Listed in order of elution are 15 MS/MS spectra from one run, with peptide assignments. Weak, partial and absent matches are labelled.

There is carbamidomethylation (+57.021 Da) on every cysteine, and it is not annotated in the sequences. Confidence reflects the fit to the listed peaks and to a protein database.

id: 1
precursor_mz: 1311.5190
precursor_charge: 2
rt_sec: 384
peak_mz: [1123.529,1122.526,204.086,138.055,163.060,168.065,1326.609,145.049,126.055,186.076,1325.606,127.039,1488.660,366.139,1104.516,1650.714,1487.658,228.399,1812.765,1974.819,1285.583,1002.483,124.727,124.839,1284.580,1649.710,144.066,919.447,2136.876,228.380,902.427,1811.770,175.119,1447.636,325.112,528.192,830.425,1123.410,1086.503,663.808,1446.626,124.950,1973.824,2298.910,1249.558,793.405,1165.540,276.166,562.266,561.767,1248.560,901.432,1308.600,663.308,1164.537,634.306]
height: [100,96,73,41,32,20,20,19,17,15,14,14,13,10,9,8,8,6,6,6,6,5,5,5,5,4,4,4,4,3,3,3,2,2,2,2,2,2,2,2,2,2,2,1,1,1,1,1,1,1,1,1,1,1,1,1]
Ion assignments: 175.119 is y1 +R, 276.166 is y2 +T, 138.055 is oxonium HexNAc fragment, 144.066 is oxonium HexNAc fragment, 168.065 is oxonium HexNAc-2H2O, 186.076 is oxonium HexNAc-H2O, 204.086 is oxonium HexNAc, 366.139 is oxonium HexHexNAc, 528.192 is oxonium Hex2HexNAc, 561.767 is Y1++, 663.308 is Y2++, 919.447 is Y0, 1122.526 is Y1, 1325.606 is Y2, 1487.658 is Y3, 1649.710 is Y4, 1811.770 is Y5, 562.266 is Y1++ isotope, 663.808 is Y2++ isotope, 1123.529 is Y1 isotope, 1326.609 is Y2 isotope, 1488.660 is Y3 isotope
Candidate: EAESN[Glycan:HexNAc2Hex8]LTR
Probability correct: 90%

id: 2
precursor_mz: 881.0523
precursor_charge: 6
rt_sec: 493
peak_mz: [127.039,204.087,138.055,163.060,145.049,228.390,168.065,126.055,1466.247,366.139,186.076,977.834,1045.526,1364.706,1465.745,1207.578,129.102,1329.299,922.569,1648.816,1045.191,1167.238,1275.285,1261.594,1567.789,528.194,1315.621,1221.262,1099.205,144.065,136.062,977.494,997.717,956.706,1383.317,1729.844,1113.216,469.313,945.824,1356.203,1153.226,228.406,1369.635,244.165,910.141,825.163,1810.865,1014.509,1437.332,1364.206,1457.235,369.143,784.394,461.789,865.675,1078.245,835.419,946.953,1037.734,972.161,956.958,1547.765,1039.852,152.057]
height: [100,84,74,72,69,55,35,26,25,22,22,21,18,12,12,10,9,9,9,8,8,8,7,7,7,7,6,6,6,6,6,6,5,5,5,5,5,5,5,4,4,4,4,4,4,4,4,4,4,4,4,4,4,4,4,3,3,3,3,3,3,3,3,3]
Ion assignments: no ion series assigned
Candidate: no reliable match

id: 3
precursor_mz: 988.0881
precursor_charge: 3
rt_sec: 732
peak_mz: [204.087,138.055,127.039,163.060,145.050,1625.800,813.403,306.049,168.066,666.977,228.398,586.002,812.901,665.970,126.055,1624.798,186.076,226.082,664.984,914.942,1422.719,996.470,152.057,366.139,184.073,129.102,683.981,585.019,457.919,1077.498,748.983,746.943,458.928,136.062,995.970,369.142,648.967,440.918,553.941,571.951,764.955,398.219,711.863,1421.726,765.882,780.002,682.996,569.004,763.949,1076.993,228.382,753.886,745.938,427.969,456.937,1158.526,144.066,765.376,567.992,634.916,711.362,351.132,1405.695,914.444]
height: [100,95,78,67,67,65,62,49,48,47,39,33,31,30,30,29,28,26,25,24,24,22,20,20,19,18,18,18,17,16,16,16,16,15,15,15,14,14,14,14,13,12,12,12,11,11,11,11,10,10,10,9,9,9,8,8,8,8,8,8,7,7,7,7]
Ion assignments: no ion series assigned
Candidate: none found

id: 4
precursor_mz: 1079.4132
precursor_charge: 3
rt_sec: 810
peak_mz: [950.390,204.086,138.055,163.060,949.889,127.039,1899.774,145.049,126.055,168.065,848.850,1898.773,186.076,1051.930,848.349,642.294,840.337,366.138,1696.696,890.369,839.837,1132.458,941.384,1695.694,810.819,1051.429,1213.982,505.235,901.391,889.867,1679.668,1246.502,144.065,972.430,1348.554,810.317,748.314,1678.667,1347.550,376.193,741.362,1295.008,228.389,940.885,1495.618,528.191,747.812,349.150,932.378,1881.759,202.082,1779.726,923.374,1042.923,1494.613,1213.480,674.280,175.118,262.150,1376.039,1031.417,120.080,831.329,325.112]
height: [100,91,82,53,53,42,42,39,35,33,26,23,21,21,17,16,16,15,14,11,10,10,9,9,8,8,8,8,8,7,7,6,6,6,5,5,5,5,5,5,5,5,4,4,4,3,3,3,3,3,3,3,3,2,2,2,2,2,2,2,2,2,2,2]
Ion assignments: 175.118 is y1 +R, 262.150 is y2 +S, 376.193 is y3 +N, 505.235 is y4 +E, 642.294 is y5 +H, 741.362 is y6 +V, 901.391 is y7 +C, 972.430 is y8 +A, 1132.458 is y9 +C, 1246.502 is y10 +N, 1347.550 is y11 +T, 674.280 is y11++, 1494.613 is y12 +F, 747.812 is y12++, 202.082 is b2 +SN, 349.150 is b3 +F, 138.055 is oxonium HexNAc fragment, 144.065 is oxonium HexNAc fragment, 168.065 is oxonium HexNAc-2H2O, 186.076 is oxonium HexNAc-H2O, 204.086 is oxonium HexNAc, 366.138 is oxonium HexHexNAc, 528.191 is oxonium Hex2HexNAc, 848.349 is Y0++, 949.889 is Y1++, 1051.429 is Y2++, 1213.480 is Y4++, 1695.694 is Y0, 1898.773 is Y1, 120.080 is Imm-F, 748.314 is y12++ isotope, 848.850 is Y0++ isotope, 950.390 is Y1++ isotope, 1348.554 is y11 isotope, 1495.618 is y12 isotope, 1696.696 is Y0 isotope, 1899.774 is Y1 isotope
Candidate: SN[Glycan:HexNAc2Hex7]FTNCACVHENSR
Probability correct: 90%

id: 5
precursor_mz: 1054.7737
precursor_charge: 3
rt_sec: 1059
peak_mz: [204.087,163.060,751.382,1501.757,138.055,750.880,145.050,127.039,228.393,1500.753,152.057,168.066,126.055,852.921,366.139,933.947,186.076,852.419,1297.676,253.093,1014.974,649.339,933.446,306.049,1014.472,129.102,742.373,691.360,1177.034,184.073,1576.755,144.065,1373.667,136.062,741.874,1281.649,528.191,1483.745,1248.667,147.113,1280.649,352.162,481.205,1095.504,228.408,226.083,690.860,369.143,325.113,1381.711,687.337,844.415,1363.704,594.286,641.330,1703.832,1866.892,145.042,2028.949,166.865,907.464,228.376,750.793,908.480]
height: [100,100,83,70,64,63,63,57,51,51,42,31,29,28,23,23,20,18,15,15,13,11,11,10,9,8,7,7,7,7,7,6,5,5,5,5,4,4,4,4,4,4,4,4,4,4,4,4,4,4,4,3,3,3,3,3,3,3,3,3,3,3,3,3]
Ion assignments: 147.113 is y1 +K, 253.093 is b2 +HD, 352.162 is b3 +V, 481.205 is b4 +E, 594.286 is b5 +L, 129.102 is y1-H2O, 138.055 is oxonium HexNAc fragment, 144.065 is oxonium HexNAc fragment, 168.066 is oxonium HexNAc-2H2O, 186.076 is oxonium HexNAc-H2O, 204.087 is oxonium HexNAc, 366.139 is oxonium HexHexNAc, 528.191 is oxonium Hex2HexNAc, 649.339 is Y0++, 750.880 is Y1++, 852.419 is Y2++, 933.446 is Y3++, 1014.472 is Y4++, 1095.504 is Y5++, 1297.676 is Y0, 1500.753 is Y1, 1703.832 is Y2, 751.382 is Y1++ isotope, 852.921 is Y2++ isotope, 933.947 is Y3++ isotope, 1014.974 is Y4++ isotope, 1501.757 is Y1 isotope
Candidate: HDVELTN[Glycan:HexNAc2Hex9]QTLK
Probability correct: 90%

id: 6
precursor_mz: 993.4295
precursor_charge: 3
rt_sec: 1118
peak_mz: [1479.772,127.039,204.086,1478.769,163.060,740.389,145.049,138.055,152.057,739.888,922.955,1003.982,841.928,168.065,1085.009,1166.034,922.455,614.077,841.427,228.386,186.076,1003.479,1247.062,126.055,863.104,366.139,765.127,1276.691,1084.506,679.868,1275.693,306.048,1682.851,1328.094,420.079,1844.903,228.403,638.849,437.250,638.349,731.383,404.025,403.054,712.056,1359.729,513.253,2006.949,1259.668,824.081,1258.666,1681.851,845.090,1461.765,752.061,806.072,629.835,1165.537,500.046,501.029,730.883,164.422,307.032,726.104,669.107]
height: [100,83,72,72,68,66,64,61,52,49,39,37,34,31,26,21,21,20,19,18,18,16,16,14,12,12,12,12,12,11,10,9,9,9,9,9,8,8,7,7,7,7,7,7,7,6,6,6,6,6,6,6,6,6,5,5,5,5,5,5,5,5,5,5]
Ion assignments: 513.253 is y4, 437.250 is b4, 138.055 is oxonium HexNAc fragment, 168.065 is oxonium HexNAc-2H2O, 186.076 is oxonium HexNAc-H2O, 204.086 is oxonium HexNAc, 366.139 is oxonium HexHexNAc, 638.349 is Y0++, 739.888 is Y1++, 841.427 is Y2++, 922.455 is Y3++, 1003.479 is Y4++, 1084.506 is Y5++, 1275.693 is Y0, 1478.769 is Y1, 1681.851 is Y2, 638.849 is Y0++ isotope, 740.389 is Y1++ isotope, 841.928 is Y2++ isotope, 922.955 is Y3++ isotope, 1003.982 is Y4++ isotope, 1085.009 is Y5++ isotope, 1276.691 is Y0 isotope, 1479.772 is Y1 isotope, 1682.851 is Y2 isotope
Candidate: SLVHLN[Glycan:HexNAc2Hex8]VSHNR
Probability correct: 90%

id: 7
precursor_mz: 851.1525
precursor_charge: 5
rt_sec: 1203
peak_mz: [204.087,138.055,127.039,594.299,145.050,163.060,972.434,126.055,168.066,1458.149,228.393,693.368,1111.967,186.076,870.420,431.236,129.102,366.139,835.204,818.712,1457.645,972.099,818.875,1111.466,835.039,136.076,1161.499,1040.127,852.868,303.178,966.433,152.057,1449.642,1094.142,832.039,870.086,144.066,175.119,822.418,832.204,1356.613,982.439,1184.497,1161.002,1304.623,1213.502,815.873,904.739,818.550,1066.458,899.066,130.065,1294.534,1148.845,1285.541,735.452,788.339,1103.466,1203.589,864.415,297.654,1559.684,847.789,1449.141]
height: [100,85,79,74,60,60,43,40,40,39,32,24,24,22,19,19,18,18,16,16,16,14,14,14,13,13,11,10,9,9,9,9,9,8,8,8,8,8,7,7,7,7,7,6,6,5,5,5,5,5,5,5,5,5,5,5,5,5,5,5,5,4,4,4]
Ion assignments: no ion series assigned
Candidate: unidentified

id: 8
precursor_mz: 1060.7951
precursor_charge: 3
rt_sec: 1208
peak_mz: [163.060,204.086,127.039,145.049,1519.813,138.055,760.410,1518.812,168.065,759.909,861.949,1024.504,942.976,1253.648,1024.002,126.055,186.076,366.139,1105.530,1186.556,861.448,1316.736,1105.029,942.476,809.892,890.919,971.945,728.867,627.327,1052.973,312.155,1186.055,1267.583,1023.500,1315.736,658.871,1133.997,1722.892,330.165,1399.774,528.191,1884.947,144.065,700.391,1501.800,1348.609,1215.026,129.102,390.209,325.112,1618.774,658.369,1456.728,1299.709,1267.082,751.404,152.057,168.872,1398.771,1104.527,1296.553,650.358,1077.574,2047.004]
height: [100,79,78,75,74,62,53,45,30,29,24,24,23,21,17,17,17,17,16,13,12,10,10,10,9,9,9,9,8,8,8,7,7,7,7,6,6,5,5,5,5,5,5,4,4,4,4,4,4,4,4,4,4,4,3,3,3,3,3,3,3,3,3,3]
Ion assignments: 390.209 is y3 +TNR, 330.165 is b3 +DTL, 312.155 is b3-H2O, 138.055 is oxonium HexNAc fragment, 144.065 is oxonium HexNAc fragment, 168.065 is oxonium HexNAc-2H2O, 186.076 is oxonium HexNAc-H2O, 204.086 is oxonium HexNAc, 366.139 is oxonium HexHexNAc, 528.191 is oxonium Hex2HexNAc, 658.369 is Y0++, 759.909 is Y1++, 861.448 is Y2++, 942.476 is Y3++, 1023.500 is Y4++, 1104.527 is Y5++, 1315.736 is Y0, 1518.812 is Y1, 1316.736 is Y0 isotope, 1519.813 is Y1 isotope
Candidate: DTLIKQN[Glycan:HexNAc2Hex9]ITNR
Probability correct: 90%

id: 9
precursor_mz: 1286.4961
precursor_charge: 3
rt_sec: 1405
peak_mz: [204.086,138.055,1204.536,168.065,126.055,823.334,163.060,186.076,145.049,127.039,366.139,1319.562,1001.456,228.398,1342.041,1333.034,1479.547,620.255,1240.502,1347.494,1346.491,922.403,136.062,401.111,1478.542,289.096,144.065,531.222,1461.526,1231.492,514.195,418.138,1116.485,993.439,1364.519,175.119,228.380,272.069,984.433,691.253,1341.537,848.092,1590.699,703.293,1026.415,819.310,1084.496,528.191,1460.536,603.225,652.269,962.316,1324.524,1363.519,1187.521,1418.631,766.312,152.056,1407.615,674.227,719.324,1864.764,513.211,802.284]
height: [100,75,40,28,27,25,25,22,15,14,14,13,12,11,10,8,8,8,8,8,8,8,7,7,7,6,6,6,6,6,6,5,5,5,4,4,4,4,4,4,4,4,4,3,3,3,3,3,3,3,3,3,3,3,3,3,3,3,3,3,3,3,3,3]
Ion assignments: no ion series assigned
Candidate: none found

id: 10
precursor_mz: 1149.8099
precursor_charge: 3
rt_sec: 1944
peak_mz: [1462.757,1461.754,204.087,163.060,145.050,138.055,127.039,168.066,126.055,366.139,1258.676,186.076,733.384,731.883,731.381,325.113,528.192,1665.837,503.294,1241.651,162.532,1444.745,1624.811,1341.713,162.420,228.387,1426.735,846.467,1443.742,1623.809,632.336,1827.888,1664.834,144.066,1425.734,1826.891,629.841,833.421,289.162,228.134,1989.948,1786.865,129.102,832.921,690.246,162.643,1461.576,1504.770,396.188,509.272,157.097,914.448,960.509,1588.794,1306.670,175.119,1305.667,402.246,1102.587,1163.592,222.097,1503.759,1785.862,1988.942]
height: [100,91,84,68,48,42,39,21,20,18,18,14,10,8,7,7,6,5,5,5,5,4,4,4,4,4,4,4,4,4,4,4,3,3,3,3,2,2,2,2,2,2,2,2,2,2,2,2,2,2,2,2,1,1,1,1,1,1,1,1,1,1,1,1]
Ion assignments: 175.119 is y1 +R, 289.162 is y2 +N, 402.246 is y3 +L, 503.294 is y4 +T, 632.336 is y5 +E, 733.384 is y6 +T, 846.467 is y7 +L, 960.509 is y8 +N, 1102.587 is y10 +AA, 157.097 is b2 +GV, 228.134 is b3 +A, 396.188 is b5-NH3, 509.272 is b6-NH3, 129.102 is a2, 138.055 is oxonium HexNAc fragment, 144.066 is oxonium HexNAc fragment, 168.066 is oxonium HexNAc-2H2O, 186.076 is oxonium HexNAc-H2O, 204.087 is oxonium HexNAc, 366.139 is oxonium HexHexNAc, 528.192 is oxonium Hex2HexNAc, 629.841 is Y0++, 731.381 is Y1++, 832.921 is Y2++, 1258.676 is Y0, 1461.754 is Y1, 1664.834 is Y2, 1826.891 is Y3, 1988.942 is Y4, 731.883 is Y1++ isotope, 833.421 is Y2++ isotope, 1462.757 is Y1 isotope, 1665.837 is Y2 isotope, 1827.888 is Y3 isotope, 1989.948 is Y4 isotope
Candidate: GVAAN[Glycan:HexNAc2Hex11]LTETLNR
Probability correct: 90%

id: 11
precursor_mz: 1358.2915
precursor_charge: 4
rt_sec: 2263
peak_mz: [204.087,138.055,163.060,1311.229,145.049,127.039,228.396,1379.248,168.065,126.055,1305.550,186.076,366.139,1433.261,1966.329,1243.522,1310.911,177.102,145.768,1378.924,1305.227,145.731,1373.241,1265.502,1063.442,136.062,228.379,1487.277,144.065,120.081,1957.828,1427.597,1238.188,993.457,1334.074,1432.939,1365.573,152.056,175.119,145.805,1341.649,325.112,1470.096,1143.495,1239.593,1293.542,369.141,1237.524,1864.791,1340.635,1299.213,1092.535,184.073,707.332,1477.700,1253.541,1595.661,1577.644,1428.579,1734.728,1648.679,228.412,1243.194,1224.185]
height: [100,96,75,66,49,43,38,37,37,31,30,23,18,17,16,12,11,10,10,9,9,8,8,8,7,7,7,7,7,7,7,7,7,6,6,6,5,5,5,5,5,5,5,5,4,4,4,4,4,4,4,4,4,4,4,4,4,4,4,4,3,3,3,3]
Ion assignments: no ion series assigned
Candidate: no confident match

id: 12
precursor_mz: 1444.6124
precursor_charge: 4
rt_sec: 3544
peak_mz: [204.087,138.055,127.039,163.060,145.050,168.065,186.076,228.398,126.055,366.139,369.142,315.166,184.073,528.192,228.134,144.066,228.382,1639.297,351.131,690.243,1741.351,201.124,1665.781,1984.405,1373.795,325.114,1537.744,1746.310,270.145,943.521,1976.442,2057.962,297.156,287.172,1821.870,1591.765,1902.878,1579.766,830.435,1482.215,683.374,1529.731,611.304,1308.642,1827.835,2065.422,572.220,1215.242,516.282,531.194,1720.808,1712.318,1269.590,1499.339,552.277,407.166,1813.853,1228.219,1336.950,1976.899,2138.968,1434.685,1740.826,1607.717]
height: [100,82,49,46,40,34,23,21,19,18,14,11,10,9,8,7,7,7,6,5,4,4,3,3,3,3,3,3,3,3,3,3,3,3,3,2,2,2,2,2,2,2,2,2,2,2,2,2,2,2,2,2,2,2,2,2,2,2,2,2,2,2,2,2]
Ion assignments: 611.304 is y5, 228.134 is b3 +GGL, 315.166 is b4 +S, 683.374 is b8, 830.435 is b9 +F, 943.521 is b10 +I, 1308.642 is b13 +SYD, 297.156 is b4-H2O, 552.277 is b7-H2O, 287.172 is a4, 138.055 is oxonium HexNAc fragment, 144.066 is oxonium HexNAc fragment, 168.065 is oxonium HexNAc-2H2O, 186.076 is oxonium HexNAc-H2O, 204.087 is oxonium HexNAc, 366.139 is oxonium HexHexNAc, 528.192 is oxonium Hex2HexNAc, 1537.744 is Y1++, 1639.297 is Y2++, 1712.318 is Y2+Fuc++, 201.124 is int. LS, 516.282 is int. PSALF
Candidate: GGLSPSALFISYDYGKNFTNKTESFK plus an N-glycan near 2903 Da; its composition is open, taking the precursor as the M+1 isotope peak
Probability correct: 90%

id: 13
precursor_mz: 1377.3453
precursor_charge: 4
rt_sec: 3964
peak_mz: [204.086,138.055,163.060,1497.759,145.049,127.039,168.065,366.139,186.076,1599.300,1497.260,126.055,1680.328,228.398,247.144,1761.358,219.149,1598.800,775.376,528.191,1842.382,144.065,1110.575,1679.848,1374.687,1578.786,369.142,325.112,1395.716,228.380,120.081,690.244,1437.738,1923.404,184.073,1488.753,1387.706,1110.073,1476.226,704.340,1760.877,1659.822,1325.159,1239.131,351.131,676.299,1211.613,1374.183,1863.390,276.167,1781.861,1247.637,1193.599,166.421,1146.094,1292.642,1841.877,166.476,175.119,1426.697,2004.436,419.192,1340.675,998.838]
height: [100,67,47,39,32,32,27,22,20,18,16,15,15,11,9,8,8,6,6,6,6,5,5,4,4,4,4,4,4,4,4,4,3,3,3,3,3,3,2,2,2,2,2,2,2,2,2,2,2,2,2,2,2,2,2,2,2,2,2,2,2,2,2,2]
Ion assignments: 175.119 is y1 +R, 276.167 is y2 +T, 247.144 is b2 +VF, 704.340 is b6, 775.376 is b7 +A, 219.149 is a2, 138.055 is oxonium HexNAc fragment, 144.065 is oxonium HexNAc fragment, 168.065 is oxonium HexNAc-2H2O, 186.076 is oxonium HexNAc-H2O, 204.086 is oxonium HexNAc, 366.139 is oxonium HexHexNAc, 528.191 is oxonium Hex2HexNAc, 1395.716 is Y1++, 1497.260 is Y2++, 419.192 is int. FVGD, 120.081 is Imm-F, 1497.759 is Y2++ isotope
Candidate: VFVGDWAPEILQNKTESALNVTR carrying about 2919 Da of N-glycan of unsettled composition
Probability correct: 90%

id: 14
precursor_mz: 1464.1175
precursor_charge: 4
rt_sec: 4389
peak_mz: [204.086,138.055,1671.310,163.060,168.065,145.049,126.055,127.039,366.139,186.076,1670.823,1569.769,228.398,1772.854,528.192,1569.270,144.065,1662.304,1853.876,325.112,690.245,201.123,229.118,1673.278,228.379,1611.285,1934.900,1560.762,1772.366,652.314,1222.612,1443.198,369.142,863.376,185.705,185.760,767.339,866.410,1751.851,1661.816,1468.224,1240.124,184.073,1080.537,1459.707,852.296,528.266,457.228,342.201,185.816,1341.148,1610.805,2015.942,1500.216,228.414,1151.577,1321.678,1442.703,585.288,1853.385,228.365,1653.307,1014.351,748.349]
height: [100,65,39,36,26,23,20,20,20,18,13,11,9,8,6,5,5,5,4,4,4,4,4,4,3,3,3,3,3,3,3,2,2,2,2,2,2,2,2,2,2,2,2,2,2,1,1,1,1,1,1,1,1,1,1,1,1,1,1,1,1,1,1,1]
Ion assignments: no ion series assigned
Candidate: not identified

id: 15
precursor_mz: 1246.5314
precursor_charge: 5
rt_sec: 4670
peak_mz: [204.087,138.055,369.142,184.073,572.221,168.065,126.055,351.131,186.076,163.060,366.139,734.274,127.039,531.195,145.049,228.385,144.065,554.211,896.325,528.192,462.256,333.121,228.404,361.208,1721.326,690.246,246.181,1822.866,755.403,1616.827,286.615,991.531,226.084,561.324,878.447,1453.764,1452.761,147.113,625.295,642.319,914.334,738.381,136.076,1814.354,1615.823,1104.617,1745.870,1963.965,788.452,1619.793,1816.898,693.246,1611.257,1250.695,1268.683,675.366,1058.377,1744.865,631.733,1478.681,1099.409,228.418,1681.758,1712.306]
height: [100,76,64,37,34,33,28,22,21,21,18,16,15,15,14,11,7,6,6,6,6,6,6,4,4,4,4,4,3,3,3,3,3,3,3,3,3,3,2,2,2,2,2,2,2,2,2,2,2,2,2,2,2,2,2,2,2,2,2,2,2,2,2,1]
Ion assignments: no ion series assigned
Candidate: unidentified

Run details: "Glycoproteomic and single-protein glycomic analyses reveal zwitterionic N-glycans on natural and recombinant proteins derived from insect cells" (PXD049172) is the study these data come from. The study's record names Spodoptera frugiperda and Trichoplusia ni. Sf9 cells grown 4 days in plain IPL-41 medium, lysed in urea, reduced, alkylated and trypsin-digested; C18-SPE cleanup, then IP-HILIC (TSK-Amide 80) glycopeptide fractionation; data-dependent nanoLC-ESI-MS/MS on an Orbitrap Exploris 480. Experimental condition: strain: Sf9; material: whole cell lysate; medium: IPL-41 medium without additives; time: 4 days; extract: tryptic glycopeptides, IP-HILIC enriched; fraction: IP-HILIC fraction 39. The proteins were cleaved with trypsin. Acquired on Orbitrap Exploris 480.